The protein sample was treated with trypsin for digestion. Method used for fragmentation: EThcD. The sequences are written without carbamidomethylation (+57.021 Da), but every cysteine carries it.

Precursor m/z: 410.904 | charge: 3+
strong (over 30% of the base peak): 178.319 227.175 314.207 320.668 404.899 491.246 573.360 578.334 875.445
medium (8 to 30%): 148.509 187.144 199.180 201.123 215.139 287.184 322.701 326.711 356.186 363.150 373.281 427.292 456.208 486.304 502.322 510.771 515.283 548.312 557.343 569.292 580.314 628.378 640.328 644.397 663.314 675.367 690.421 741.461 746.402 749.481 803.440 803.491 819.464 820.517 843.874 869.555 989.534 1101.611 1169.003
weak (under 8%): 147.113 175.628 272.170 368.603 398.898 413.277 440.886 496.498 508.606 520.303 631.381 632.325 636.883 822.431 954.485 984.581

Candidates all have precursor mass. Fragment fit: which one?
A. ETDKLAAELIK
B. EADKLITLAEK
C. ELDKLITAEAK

A

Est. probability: 99%
Marked peaks: 147.113 y1 +K; 373.281 y3 +LI; 187.144 y3^2+; 502.322 y4 +E; 573.360 y5 +A; 287.184 y5^2+; 644.397 y6 +A; 322.701 y6^2+; 486.304 z4; 557.343 z5 +A; 628.378 z6 +A; 741.461 z7 +L; 869.555 z8 +K; 984.581 z9 +D; 363.150 c3 +ETD; 491.246 c4 +K; 675.367 c6 +LA; 746.402 c7 +A; 875.445 c8 +E; 1101.611 c10 +LI; 456.208 b4-H2O; 569.292 b5-H2O; 640.328 b6-H2O; 320.668 b6-H2O^2+; 356.186 b7-H2O^2+; 404.899 parent-H2O^3+; 199.180 int LI-CO; 227.175 int LI